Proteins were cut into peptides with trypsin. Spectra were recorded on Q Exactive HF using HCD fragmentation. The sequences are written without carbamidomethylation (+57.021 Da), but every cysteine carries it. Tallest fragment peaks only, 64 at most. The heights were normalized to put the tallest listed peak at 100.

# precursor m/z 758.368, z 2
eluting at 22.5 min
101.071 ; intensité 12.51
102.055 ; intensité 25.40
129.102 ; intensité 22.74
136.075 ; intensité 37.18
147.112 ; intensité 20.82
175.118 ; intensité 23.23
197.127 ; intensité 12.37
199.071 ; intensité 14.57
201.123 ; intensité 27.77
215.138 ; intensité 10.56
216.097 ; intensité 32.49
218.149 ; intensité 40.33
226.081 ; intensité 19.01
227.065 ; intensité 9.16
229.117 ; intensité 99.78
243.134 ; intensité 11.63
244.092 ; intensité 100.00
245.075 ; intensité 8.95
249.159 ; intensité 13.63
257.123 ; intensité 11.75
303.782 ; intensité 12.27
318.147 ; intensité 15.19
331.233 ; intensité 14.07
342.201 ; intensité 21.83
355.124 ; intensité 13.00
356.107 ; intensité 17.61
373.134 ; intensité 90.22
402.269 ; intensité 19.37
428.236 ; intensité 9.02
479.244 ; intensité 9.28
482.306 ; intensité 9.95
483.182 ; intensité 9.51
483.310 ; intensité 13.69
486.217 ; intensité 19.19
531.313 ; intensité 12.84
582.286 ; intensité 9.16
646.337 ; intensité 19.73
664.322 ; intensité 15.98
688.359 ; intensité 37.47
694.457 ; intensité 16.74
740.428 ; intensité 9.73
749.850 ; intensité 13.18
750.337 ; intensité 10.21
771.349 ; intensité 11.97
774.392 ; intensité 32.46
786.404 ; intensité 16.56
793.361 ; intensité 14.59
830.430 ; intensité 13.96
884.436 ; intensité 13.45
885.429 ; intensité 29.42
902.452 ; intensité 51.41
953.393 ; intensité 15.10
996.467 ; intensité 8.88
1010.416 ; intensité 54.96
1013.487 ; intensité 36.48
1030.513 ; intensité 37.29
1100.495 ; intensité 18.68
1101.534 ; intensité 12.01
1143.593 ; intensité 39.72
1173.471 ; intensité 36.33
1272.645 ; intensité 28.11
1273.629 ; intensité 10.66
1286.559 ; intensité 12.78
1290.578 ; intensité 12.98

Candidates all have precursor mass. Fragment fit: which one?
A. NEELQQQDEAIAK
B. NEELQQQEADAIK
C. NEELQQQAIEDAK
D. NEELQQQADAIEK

A, namely NEELQQQDEAIAK. The number of matched b and y ions is 14 for A, 11 for B, 11 for C and 10 for D.

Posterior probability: 99%
Peak assignments:
| m/z | ion |
|---|---|
| 101.071 | Q immonium |
| 102.055 | E immonium |
| 129.102 | y1-H2O |
| 147.112 | y1 |
| 201.123 | y2-NH3 |
| 215.138 | internal EL-CO |
| 216.097 | a2 |
| 218.149 | y2 |
| 226.081 | b2-H2O |
| 227.065 | b2-NH3 |
| 243.134 | internal EL |
| 244.092 | b2 |
| 245.075 | internal DE |
| 257.123 | internal QQ |
| 331.233 | y3 |
| 355.124 | b3-H2O |
| 356.107 | b3-NH3 |
| 373.134 | b3 |
| 402.269 | y4 |
| 486.217 | b4 |
| 531.313 | y5 |
| 646.337 | y6 |
| 749.850 | precursor-NH3++ |
| 774.392 | y7 |
| 884.436 | y8-H2O |
| 885.429 | y8-NH3 |
| 902.452 | y8 |
| 1013.487 | y9-NH3 |
| 1030.513 | y9 |
| 1143.593 | y10 |
| 1272.645 | y11 |